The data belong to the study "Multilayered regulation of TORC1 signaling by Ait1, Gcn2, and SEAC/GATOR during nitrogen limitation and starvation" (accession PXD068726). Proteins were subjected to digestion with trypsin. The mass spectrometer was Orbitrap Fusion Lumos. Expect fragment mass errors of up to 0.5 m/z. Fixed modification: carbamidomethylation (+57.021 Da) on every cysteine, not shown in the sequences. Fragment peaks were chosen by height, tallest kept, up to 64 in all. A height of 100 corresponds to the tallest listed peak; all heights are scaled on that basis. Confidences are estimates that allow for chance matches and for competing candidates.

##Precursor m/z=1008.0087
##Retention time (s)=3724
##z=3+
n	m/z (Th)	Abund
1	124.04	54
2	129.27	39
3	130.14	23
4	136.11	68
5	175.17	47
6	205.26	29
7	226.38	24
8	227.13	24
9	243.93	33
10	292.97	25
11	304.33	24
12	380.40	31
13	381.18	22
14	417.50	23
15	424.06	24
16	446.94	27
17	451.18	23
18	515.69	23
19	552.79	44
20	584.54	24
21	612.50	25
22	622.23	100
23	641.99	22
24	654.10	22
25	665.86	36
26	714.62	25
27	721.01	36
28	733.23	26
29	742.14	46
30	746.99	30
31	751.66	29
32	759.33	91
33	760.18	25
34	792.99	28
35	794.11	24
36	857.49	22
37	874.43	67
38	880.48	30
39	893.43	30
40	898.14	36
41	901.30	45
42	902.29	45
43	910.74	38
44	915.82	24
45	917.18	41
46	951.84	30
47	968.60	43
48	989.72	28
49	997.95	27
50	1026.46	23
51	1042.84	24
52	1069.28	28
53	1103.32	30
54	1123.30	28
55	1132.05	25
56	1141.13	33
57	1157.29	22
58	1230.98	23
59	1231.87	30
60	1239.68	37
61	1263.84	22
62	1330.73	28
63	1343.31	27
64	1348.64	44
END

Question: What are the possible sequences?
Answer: GM(ox)NQS(ph)ENDDDENNDEDDDDHGNFER
Confidence in the match: very strong
Close rivals: nothing close

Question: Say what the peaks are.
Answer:
y1: 175.17
y2: 304.33
y3: 451.18
y3++: 226.38
y5: 622.23
y6: 759.33
y7: 874.43
y11: 1348.64
b2: 205.26
y21-H3PO4++: 1239.68
b9-H2O: 1069.28
b15-H2O++: 893.43
b19-H2O++: 1123.30
y7-NH3 or b7: 857.49
b15++ or y22+++: 902.29
y15++ or b16-H3PO4++: 910.74
y16++ or b17-H3PO4++: 968.60
y6 isotope: 760.18

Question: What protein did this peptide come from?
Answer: Transcription factor RLM1 (RLM1, Q12224), residues 116 to 140.

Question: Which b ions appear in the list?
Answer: b2.